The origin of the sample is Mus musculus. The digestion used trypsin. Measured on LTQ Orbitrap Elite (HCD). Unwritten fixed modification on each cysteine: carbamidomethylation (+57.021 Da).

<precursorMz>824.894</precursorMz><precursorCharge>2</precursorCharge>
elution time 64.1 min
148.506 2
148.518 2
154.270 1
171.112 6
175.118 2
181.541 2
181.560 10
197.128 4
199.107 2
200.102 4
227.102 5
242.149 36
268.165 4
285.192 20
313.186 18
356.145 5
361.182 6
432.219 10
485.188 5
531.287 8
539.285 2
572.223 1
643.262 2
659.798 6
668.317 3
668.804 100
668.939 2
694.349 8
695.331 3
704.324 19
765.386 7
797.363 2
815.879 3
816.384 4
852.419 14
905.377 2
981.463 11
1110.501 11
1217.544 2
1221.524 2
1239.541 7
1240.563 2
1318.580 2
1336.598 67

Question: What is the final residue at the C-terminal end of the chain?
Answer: R, that is, arginine.

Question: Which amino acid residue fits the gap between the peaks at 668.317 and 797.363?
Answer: Subtraction gives 129.046, which matches the residue mass of glutamate (E) (129.043).

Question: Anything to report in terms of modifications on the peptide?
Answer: Modifications to report: none.

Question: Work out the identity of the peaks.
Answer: 175.118 (y1+), 361.182 (y3+), 432.219 (y4+), 531.287 (y5+), 694.349 (y6+), 765.386 (y7+), 852.419 (y8+), 981.463 (y9+), 1110.501 (y10+), 1239.541 (y11+), 1336.598 (y12+), 668.804 (y12++), 704.324 (y13++), 171.112 (b2+), 242.149 (b3+), 313.186 (b4+), 539.285 (b6+), 668.317 (b7+), 797.363 (b8+), 1221.524 (y11-H2O+), 1318.580 (y12-H2O+), 659.798 (y12-H2O++), 285.192 (a4+), 815.879 (precursor-H2O++), 816.384 (precursor-NH3++), 199.107 (PE-CO internal), 200.102 (GAA internal), 227.102 (PE internal), 356.145 (PEE internal), 485.188 (PEEE internal)

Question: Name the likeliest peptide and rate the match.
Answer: LGAAPEEESAYVAGER
Posterior probability: 99%

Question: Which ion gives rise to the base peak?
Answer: It is y12++ at m/z 668.804: the last 12 residues (PEEESAYVAGER), charge 2+.

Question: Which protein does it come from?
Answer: NSFL1 cofactor p47 (Nsfl1c, Q9CZ44), residues 157 to 172.